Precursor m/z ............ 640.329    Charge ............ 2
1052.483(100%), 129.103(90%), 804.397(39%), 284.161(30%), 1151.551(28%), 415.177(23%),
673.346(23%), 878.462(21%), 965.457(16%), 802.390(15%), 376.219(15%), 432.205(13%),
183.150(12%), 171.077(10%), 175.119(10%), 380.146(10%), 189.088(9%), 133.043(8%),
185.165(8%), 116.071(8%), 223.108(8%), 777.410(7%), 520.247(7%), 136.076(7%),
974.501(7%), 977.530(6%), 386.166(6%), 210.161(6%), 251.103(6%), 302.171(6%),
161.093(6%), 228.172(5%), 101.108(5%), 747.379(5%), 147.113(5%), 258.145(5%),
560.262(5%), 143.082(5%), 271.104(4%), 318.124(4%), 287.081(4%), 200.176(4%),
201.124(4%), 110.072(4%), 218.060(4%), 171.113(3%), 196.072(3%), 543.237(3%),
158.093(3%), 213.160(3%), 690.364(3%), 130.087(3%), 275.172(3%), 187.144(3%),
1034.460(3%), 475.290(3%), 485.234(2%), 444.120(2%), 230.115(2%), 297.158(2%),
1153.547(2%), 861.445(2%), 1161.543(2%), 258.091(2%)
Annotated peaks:
101.108: a1
133.043: Imm-C(cam)
136.076: Imm-Y
158.093: y1-NH3
175.119: y1
200.176: a2
210.161: b2-H2O
223.108: internal SY-CO
228.172: b2
251.103: internal SY
258.091: internal PC(+57.02)
318.124: y2-NH3
380.146: internal SYE
415.177: y3-NH3
432.205: y3
543.237: y4-NH3
560.262: y4
673.346: y5
802.390: y6
965.457: y7
1052.483: y8
1151.551: y9
Top candidate: KVSYEIQPC(+57.02)R (prob. 99%)
Mods: carbamidomethylation on C9
Molecular formula: C55H90N16O17S
Calculated mass: 1278.6391 Da
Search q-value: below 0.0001
From protein: DNA-directed RNA polymerase subunit alpha (rpoA, A0AA87THD9)
Protein positions: 192-201
Measured neutral mass: 1278.643 Da
Order taken from the database: P8-C9
Probably co-isolated: STLVTSNTVTQK, 2+, precursor 639.85. Ions: y1 147.113, b2 189.088, y2 275.172, b3 302.171, y3 376.219, y4 475.290, y7 777.410, y8 878.462, y9 977.530

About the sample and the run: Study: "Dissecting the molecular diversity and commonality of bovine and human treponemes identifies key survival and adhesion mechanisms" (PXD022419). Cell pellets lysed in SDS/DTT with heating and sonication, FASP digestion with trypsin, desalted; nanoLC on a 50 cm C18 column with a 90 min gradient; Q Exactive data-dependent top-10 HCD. The sample: material: cell pellet. Digestion protease: trypsin. What were the spectra measured on? Q Exactive.